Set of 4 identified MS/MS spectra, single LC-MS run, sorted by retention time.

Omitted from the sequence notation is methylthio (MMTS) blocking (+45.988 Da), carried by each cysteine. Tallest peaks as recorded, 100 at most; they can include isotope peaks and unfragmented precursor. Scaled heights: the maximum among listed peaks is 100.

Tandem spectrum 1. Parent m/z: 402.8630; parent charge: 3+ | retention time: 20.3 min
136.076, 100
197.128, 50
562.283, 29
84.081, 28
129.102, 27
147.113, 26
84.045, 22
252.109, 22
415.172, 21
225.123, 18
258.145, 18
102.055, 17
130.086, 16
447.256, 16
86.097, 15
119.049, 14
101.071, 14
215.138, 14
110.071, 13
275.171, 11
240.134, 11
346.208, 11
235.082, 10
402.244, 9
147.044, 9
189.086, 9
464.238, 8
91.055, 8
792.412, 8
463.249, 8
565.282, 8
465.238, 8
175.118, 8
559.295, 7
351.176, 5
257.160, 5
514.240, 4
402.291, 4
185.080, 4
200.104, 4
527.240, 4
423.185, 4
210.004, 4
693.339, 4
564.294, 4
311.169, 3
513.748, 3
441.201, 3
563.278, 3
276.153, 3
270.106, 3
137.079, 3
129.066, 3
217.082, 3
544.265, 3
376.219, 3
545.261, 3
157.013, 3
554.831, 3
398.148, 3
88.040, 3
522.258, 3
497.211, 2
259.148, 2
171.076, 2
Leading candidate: YNHVQ(deam)TSTQK
Confidence in the match: 85%
Next best: none
Formula: C51H79N15O19
Monoisotopic mass: 1205.5677 Da
Mass error: -0.4 ppm
Annotated peaks: 84.05 = imm. Q-NH3 | 84.08 = imm. K-NH3 | 101.07 = imm. Q | 110.07 = imm. H | 129.10 = y1-H2O | 130.09 = y1-NH3 | 136.08 = imm. Y | 137.08 = imm. Y M+1 | 147.11 = y1 | 257.16 = y2-H2O | 258.15 = y2-NH3 | 259.15 = y2-NH3 M+1 | 275.17 = y2 | 351.18 = internal-NHV | 376.22 = y3 | 398.15 = b3-NH3 | 415.17 = b3 | 463.25 = y4 | 497.21 = b4-NH3 | 513.75 = y9-NH3++ | 514.24 = b4 | 522.26 = y9++ | 564.29 = y5 | 693.34 = y6 | 792.41 = y7

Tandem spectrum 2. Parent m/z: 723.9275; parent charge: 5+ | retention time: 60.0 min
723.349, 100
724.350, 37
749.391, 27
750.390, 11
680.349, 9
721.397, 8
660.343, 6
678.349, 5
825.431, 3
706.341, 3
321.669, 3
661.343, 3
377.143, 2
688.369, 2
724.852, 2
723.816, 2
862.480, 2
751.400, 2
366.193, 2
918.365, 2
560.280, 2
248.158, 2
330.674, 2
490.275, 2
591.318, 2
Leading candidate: RVFSTSAIDEDNENEHQDDTEDQIHKEQQR at M+2
Confidence in the match: 85%
Next best: none
Formula: C146H225N47O61
Monoisotopic mass: 3612.5949 Da
Source protein: Sterol esterase TGL1 (TGL1, P34163)
Protein positions: 489-518
Taxon: Saccharomyces cerevisiae
Annotated peaks: 330.67 = b6-H2O++ | 366.19 = b7-H2O++ | 490.28 = b4 | 560.28 = y4 | 591.32 = b5 | 660.34 = b6-H2O | 661.34 = b6-H2O M+1 | 678.35 = b6 | 688.37 = y5 | 706.34 = y11++ | 721.40 = a7 | 749.39 = b7 | 750.39 = b7 M+1 | 751.40 = b7 M+2 | 825.43 = y6 | 862.48 = b8

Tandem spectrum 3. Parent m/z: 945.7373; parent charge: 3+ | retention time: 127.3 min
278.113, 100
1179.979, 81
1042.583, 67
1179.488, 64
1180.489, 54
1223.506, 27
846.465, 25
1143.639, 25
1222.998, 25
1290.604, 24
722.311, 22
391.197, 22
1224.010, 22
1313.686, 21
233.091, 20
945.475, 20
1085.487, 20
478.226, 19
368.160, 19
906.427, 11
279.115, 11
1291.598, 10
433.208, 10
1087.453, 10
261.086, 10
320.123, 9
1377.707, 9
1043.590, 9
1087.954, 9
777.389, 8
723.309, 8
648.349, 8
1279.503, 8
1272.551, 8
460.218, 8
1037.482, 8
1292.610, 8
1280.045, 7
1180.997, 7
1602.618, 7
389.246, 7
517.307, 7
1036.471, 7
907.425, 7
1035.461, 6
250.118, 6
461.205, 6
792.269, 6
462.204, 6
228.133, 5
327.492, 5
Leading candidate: YNLSPSPEDEDFEGPTEEEMQTLR plus a sodium ion in place of a proton (+21.982 Da), site not determined
Confidence in the match: 90%
Next best: none
Source protein: Peptide transporter PTR2 (PTR2, P32901)
Protein positions: 49-72
Taxon: Saccharomyces cerevisiae
Annotated peaks: 228.13 = internal-NL | 250.12 = a2 | 261.09 = b2-NH3 | 278.11 = b2 | 279.12 = b2 M+1 | 389.25 = y3 | 391.20 = b3 | 460.22 = b4-H2O | 461.21 = b4-NH3 | 478.23 = b4 | 517.31 = y4 | 648.35 = y5 | 777.39 = y6 | 906.43 = y7 | 907.43 = y7 M+1 | 1035.46 = y8 | 1036.47 = y8 M+1 | 1037.48 = y8 M+2 | 1087.45 = y18++ | 1087.95 = y18++ M+1 | 1179.49 = y20++ | 1223.00 = y21++ | 1223.51 = y21++ M+1 | 1224.01 = y21++ M+2 | 1290.60 = y11 | 1291.60 = y11 M+1 | 1292.61 = y11 M+2 | 1602.62 = b14

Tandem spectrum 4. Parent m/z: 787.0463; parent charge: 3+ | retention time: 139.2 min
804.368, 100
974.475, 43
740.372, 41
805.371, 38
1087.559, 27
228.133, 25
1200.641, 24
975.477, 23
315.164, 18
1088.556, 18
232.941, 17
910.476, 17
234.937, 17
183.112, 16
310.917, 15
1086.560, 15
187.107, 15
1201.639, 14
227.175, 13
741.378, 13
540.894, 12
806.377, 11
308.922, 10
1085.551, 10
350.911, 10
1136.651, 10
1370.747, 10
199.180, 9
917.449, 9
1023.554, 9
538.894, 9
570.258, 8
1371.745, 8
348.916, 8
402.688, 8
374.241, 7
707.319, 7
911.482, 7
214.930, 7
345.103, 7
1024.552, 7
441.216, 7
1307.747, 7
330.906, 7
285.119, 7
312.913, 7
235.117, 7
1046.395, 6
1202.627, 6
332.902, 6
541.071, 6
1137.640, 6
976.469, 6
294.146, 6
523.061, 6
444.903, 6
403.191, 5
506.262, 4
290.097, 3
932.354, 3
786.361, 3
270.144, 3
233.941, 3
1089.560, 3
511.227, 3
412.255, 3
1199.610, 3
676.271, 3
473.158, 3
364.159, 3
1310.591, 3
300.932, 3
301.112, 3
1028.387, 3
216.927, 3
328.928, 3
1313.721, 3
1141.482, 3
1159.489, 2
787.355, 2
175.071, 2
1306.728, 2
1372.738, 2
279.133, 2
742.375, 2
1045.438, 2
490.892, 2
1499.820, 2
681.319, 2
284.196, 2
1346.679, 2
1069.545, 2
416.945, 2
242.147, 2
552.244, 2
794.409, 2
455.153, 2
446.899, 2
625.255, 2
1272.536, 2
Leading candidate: GAVSSDGN(deam)GDGAGILLGIPHEFM(ox)K
Confidence in the match: 90%
Next best: none
Formula: C101H159N27O36S
Monoisotopic mass: 2358.1162 Da
Mass error: +0.4 ppm
Source protein: Glutamate synthase [NADH] (GLT1, Q12680)
Protein positions: 85-108
Taxon: Saccharomyces cerevisiae
Annotated peaks: 175.07 = internal-SS | 187.11 = internal-VS | 199.18 = internal-IL-CO | 227.18 = internal-IL | 228.13 = b3 | 235.12 = internal-PH | 242.15 = internal-AGI | 284.20 = internal-GIL | 290.10 = internal-SSD | 294.15 = y2 | 301.11 = internal-GDGA | 315.16 = b4 | 345.10 = internal-DGN(deam)G | 364.16 = internal-PHE | 402.69 = y6++ | 403.19 = y6++ M+1 | 441.22 = y3 | 506.26 = y4-CH4SO | 511.23 = internal-PHEF | 552.24 = y4-H2O | 570.26 = y4 | 707.32 = y5 | 740.37 = y6-CH4SO | 741.38 = y6-CH4SO M+1 | 742.38 = y6-CH4SO M+2 | 804.37 = y6 | 805.37 = y6 M+1 | 806.38 = y6 M+2 | 910.48 = y8-CH4SO | 911.48 = y8-CH4SO M+1 | 917.45 = y7 | 974.48 = y8 | 975.48 = y8 M+1 | 1023.55 = y9-CH4SO | 1024.55 = y9-CH4SO M+1 | 1028.39 = b13-H2O | 1046.40 = b13 | 1069.55 = y9-H2O | 1087.56 = y9 | 1088.56 = y9 M+1 | 1089.56 = y9 M+2 | 1141.48 = b14-H2O | 1159.49 = b14 | 1200.64 = y10 | 1201.64 = y10 M+1 | 1313.72 = y11 | 1370.75 = y12 | 1371.75 = y12 M+1 | 1372.74 = y12 M+2

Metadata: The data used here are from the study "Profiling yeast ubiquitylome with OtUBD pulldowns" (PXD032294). Sample origin: Saccharomyces cerevisiae. Conditions of this sample: material: whole cell lysate, affinity pulldown eluate; medium: YPD; time: mid-exponential phase. Digest: trypsin. MS/MS acquired on Q Exactive.